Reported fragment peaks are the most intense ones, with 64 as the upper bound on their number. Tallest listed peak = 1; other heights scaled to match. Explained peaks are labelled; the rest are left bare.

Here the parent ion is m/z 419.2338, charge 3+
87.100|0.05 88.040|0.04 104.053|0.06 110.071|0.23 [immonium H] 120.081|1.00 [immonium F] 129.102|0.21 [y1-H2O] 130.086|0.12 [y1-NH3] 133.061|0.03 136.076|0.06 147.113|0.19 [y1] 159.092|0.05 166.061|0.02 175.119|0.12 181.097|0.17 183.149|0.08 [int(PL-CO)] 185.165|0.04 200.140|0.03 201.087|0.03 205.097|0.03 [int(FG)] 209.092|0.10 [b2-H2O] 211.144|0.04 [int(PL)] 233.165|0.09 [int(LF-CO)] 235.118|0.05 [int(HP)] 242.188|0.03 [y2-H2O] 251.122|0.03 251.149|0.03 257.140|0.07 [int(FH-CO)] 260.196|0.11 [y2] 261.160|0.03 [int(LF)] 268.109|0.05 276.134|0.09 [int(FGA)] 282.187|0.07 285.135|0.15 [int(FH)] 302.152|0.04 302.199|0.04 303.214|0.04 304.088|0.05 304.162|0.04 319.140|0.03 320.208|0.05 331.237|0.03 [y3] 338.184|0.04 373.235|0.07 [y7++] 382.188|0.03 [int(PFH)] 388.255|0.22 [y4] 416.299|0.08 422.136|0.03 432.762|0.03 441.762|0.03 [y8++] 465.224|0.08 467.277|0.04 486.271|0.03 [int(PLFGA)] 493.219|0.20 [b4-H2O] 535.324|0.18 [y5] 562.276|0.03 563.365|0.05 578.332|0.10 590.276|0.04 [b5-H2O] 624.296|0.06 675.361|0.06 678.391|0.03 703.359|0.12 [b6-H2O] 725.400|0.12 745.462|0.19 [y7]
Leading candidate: EPFHPLFGALK
Match confidence: secure
Calculated monoisotopic mass: 1254.6761 Da
Error: +2.8 ppm
Explained intensity: 66%
Cleavages seen: 7 of 10
Measured neutral mass: 1254.680 Da

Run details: Sample origin: Maribacter sp. MAR_2009_72. The sample: strain: MAR_2009_72 (DSM 29384); material: cells; medium: HaHa_100V with 0.3 g/L casamino acids; treatment: galactose; dose: 2 g/L; time: harvest at OD600 0.25. The peptides come from proteins digested with trypsin. MS/MS on Q Exactive HF, fragmentation by HCD.